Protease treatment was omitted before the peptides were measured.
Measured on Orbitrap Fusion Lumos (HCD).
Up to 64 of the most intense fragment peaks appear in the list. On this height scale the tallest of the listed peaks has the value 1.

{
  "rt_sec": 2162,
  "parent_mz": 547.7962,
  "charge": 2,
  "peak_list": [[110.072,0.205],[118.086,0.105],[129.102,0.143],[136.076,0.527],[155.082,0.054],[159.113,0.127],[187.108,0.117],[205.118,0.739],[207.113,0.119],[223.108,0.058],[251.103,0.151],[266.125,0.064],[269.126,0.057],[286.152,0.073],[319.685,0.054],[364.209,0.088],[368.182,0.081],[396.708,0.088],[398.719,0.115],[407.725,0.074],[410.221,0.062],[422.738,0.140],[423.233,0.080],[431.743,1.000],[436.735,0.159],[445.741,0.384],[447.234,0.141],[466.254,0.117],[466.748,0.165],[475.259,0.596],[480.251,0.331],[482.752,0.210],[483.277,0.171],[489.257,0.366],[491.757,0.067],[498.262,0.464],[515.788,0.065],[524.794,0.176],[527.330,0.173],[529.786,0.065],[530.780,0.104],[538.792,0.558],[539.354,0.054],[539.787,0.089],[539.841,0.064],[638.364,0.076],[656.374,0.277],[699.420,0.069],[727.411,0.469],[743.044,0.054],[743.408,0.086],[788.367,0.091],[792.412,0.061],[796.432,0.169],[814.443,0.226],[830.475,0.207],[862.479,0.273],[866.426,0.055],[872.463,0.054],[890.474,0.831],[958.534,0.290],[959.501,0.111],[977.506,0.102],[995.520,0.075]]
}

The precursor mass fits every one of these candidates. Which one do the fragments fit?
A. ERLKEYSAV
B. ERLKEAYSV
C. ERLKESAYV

ERLKEAYSV, labeled B.

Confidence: 0.99
Peak annotations:
y1 118.086
imm. Y 136.076
y2-H2O 187.108
y2 205.118
int(YS-CO) 223.108
int(YS) 251.103
b2-NH3 269.126
b2 286.152
b5-H2O++ 319.685
b6++ 364.209
y3 368.182
y7-NH3++ 396.708
b7-H2O++ 436.735
b7++ 445.741
b8-H2O++ 480.251
y8++ 483.277
b8++ 489.257
b4 527.330
parent-H2O++ 538.792
b5-H2O 638.364
b5 656.374
a6 699.420
b6 727.411
y7-NH3 792.412
a7 862.479
b7-H2O 872.463
b7 890.474
b8-H2O 959.501
b8 977.506